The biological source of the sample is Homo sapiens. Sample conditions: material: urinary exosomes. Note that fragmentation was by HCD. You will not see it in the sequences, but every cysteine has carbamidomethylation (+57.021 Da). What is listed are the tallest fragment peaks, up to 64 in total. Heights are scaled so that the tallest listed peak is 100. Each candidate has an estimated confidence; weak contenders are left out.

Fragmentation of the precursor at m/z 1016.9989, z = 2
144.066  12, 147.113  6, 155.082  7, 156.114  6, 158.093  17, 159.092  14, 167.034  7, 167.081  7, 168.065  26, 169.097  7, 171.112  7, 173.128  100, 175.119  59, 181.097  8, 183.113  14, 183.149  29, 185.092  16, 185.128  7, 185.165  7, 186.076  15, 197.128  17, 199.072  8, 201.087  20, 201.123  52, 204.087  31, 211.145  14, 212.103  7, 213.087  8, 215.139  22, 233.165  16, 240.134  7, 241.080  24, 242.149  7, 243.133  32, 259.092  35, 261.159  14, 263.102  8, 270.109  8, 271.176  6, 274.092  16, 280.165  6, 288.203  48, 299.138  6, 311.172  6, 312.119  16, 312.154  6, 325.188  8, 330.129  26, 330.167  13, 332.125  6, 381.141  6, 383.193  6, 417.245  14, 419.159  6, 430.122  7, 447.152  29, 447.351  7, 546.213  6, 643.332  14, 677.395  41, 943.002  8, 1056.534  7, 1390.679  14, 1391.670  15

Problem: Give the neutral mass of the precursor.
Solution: 2031.983 Da, which is the difference m/z − 1.00728 multiplied by 2.

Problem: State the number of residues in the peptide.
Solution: Residues: 17.

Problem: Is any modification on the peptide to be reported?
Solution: Nope.

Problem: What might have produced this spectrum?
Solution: SLEEAIGNYYTDFLEIR [0.99]

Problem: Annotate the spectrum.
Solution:
mz,ion
175.119,y1 +R
288.203,y2 +I
417.245,y3 +E
677.395,y5 +FL
1056.534,y8 +YTD
201.123,b2 +SL
330.167,b3 +E
643.332,b6 +EAI
158.093,y1-17
271.176,y2-17
183.113,b2-18
312.154,b3-18
173.128,a2
242.149,AIG internal
312.119,EEA-18 internal
330.129,EEA internal

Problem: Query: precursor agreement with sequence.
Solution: With a calculated m/z of 1016.9967, the error comes to +2.1 ppm.

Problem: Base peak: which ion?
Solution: It is a2 at m/z 173.128: the first 2 residues (SL), charge 1+, minus CO.

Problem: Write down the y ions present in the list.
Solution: y1, y2, y3, y5 and y8.